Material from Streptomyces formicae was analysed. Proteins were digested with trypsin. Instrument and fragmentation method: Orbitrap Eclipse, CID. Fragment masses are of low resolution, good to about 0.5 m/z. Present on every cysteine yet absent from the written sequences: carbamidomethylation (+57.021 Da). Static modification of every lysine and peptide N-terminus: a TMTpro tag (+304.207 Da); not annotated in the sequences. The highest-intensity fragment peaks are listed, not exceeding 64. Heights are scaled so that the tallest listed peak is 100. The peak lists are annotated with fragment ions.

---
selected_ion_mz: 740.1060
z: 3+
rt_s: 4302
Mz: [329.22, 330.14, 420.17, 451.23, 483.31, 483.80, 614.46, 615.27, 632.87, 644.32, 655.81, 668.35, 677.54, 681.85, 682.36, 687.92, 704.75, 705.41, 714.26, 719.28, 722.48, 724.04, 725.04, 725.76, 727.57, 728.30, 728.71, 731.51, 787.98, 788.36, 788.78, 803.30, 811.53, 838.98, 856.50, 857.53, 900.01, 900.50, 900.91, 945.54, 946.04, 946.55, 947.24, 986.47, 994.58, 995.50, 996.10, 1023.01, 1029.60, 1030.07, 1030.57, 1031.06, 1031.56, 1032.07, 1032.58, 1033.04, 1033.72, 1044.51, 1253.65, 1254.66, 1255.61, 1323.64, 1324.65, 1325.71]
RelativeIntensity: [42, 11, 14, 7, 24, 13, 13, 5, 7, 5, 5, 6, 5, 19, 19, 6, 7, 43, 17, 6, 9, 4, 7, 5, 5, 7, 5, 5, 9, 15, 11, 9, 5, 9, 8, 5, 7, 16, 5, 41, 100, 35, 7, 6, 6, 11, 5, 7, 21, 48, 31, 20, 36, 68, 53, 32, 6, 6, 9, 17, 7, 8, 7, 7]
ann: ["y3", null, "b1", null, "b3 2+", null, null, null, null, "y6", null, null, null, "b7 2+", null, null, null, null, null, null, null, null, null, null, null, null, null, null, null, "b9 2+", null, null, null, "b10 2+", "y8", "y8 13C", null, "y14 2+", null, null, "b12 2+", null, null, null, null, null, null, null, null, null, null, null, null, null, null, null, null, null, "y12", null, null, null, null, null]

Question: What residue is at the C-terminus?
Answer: R, that is, arginine.

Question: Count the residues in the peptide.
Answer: Residue count: 15.

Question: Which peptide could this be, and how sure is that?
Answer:
  DLKPSNVLVTVDGPR (0.98)

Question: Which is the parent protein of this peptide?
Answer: Putative serine/threonine protein kinase (KY5_3665, A0A291QB31), residues 138 to 152.